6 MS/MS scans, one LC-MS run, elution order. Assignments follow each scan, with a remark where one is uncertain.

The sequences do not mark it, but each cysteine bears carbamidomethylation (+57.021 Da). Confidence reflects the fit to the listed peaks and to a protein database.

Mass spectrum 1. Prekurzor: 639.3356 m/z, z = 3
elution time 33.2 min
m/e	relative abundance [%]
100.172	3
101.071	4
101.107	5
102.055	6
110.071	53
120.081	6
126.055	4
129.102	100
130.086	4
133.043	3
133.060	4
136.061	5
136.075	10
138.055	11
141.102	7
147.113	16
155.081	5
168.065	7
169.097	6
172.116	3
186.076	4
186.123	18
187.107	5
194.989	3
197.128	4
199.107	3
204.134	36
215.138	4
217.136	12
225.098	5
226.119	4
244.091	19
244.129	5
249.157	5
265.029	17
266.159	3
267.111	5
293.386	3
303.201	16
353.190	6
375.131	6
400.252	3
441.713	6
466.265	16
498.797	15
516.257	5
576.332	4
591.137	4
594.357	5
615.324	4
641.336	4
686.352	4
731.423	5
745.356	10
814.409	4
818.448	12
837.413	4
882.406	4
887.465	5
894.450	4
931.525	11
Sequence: KDQMIEHTISHKYVGK isolated at M+2
Confidence: 99%
PTMs: none
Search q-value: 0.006
What each peak is: 101.071: Q immonium, 101.107: a1, 102.055: E immonium, 110.071: H immonium, 129.102: y1-H2O, 130.086: y1-NH3, 136.075: Y immonium, 147.113: y1, 186.123: y2-H2O, 187.107: y2-NH3, 204.134: y2, 226.119: b2-H2O, 244.129: b2, 303.201: y3, 353.190: int(SHK), 375.131: int(DQM), 441.713: b7++, 466.265: y4, 516.257: int(SHKY), 594.357: y5, 641.336: y11-NH3++, 731.423: y6, 745.356: b6, 818.448: y7, 882.406: b7, 931.525: y8

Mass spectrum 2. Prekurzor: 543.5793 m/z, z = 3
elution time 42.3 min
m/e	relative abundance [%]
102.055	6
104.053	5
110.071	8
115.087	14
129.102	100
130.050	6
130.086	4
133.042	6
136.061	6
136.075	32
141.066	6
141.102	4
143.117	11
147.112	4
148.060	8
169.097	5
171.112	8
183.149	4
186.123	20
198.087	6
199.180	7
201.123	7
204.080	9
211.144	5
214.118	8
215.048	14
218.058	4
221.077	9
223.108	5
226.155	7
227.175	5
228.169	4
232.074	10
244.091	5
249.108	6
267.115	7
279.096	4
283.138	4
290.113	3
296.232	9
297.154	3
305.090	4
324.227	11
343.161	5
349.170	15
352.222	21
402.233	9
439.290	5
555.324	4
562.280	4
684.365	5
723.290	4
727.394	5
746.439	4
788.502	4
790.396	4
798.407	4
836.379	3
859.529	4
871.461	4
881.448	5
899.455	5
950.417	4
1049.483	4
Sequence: ACGSYN[Deamidated]GKDINVKSN[Deamidated]
Confidence: 60%
What each peak is: 133.042: C(cam) immonium, 136.075: Y immonium, 204.080: a2, 221.077: y2, 232.074: b2, 349.170: y3, 562.280: y5, 790.396: y7

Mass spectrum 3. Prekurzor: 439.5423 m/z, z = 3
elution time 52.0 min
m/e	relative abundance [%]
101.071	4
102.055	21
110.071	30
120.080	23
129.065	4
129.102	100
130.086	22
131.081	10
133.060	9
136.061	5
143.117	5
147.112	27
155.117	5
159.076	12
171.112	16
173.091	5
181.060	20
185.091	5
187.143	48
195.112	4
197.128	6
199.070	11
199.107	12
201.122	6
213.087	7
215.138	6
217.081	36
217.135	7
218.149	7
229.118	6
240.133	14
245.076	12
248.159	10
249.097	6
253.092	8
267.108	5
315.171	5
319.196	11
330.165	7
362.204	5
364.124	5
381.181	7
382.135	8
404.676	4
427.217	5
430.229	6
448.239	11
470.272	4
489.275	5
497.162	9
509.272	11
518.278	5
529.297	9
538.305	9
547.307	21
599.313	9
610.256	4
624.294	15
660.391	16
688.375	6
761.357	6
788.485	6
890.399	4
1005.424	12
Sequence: PTIDEHDFNTK
Confidence: 99%
PTMs: none
Error: +0.5 ppm
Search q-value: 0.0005
What each peak is: 102.055: E immonium, 110.071: H immonium, 120.080: F immonium, 129.102: y1-H2O, 130.086: y1-NH3, 147.112: y1, 171.112: a2, 173.091: y3-NH3++, 199.107: b2, 248.159: y2, 330.165: int(TID), 362.204: y3, 364.124: int(DEH-H2O), 381.181: y6++, 382.135: int(DEH), 404.676: b7++, 427.217: b4, 497.162: int(DEHD), 509.272: y4, 624.294: y5, 761.357: y6, 890.399: y7, 1005.424: y8

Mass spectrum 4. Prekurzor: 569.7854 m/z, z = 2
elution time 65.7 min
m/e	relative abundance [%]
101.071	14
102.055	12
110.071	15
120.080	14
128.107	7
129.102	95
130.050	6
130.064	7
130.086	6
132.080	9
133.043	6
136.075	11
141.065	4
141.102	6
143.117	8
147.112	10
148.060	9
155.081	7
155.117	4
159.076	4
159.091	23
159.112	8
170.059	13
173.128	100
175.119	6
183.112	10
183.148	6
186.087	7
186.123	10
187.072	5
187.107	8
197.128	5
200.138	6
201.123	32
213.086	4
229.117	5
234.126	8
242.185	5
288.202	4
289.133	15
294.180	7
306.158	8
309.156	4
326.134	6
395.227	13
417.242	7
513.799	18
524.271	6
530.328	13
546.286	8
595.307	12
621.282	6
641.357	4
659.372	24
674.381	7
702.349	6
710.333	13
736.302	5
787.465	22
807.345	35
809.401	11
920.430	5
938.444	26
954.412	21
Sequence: TVEVDAETFK
Confidence: 99%
PTMs: none
Error: +0.8 ppm
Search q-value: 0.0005
What each peak is: 102.055: E immonium, 120.080: F immonium, 129.102: y1-H2O, 130.086: y1-NH3, 147.112: y1, 173.128: a2, 183.112: b2-H2O, 201.123: b2, 294.180: y2, 395.227: y3, 524.271: y4, 595.307: y5, 710.333: y6, 809.401: y7, 920.430: y8-H2O, 938.444: y8

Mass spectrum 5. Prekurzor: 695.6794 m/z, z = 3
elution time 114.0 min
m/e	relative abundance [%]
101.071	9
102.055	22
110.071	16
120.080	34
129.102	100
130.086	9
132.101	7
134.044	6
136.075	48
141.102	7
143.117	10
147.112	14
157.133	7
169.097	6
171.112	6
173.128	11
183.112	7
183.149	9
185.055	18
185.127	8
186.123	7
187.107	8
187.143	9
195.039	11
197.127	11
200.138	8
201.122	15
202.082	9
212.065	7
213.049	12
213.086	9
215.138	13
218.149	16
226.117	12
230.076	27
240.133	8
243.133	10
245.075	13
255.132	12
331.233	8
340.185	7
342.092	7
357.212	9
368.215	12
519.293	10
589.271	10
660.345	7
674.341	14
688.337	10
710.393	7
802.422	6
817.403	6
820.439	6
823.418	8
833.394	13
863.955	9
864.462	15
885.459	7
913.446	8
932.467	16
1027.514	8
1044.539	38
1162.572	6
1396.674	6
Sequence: DNESGYSNRVVDLAAYIAK
Confidence: 90%
PTMs: none
Error: -0.5 ppm
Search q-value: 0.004
What each peak is: 102.055: E immonium, 129.102: y1-H2O, 130.086: y1-NH3, 136.075: Y immonium, 147.112: y1, 200.138: y2-H2O, 201.122: y2-NH3, 202.082: a2, 212.065: b2-H2O, 213.049: b2-NH3, 218.149: y2, 230.076: b2, 331.233: y3, 342.092: b3-NH3, 710.393: y13++, 820.439: y15++, 863.955: y16++, 864.462: y16++ M+1

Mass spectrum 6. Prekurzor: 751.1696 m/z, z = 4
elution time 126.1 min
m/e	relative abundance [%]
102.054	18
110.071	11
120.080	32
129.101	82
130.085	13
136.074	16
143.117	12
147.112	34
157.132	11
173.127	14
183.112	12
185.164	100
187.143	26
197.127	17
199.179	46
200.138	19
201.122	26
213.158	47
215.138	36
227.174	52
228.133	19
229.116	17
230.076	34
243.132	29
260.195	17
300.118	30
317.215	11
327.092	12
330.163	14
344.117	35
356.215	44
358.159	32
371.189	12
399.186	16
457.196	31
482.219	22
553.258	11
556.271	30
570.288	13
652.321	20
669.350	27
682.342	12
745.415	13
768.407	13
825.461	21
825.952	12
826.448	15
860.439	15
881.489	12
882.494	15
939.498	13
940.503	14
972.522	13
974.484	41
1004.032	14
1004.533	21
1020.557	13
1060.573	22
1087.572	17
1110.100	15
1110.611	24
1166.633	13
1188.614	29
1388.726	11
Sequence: VIDNNIIVLEDLTLDTAKTKEM[Oxidation]AAILK isolated at M+1
Confidence: 90%
PTMs: oxidation on M22
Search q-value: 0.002
What each peak is: 102.054: E immonium, 129.101: y1-H2O, 130.085: y1-NH3, 147.112: y1, 185.164: a2, 187.143: y3++, 213.158: b2, 260.195: y2, 330.163: int(DLT), 344.117: int(DNN), 358.159: int(LED), 556.271: b5, 652.321: b6-NH3, 669.350: b6, 825.461: y15++, 939.498: y17++, 1004.032: y18++, 1004.533: y18++ M+1, 1020.557: y9, 1060.573: y19++, 1110.100: y20++, 1110.611: y20++ M+1, 1166.633: y21++

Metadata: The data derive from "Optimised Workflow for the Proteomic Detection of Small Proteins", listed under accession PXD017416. Species: Bacillus subtilis subsp. subtilis str. 168. It compares small protein enrichment on small-pore solid phase material, alternative proteases to trypsin (Lys-C, Arg-C, chymotrypsin) and a proteogenomic search database, and applies the protocol to cells grown under 14 conditions. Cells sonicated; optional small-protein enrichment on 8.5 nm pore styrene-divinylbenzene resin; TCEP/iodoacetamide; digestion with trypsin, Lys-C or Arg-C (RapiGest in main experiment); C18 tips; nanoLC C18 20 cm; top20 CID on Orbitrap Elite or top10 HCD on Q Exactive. Conditions of this sample: strain: 168 trp+; material: cells (intracellular proteins); extract: Lys-C digest; method: Q Exactive, HCD. enzyme=trypsin. Fragmentation used: HCD.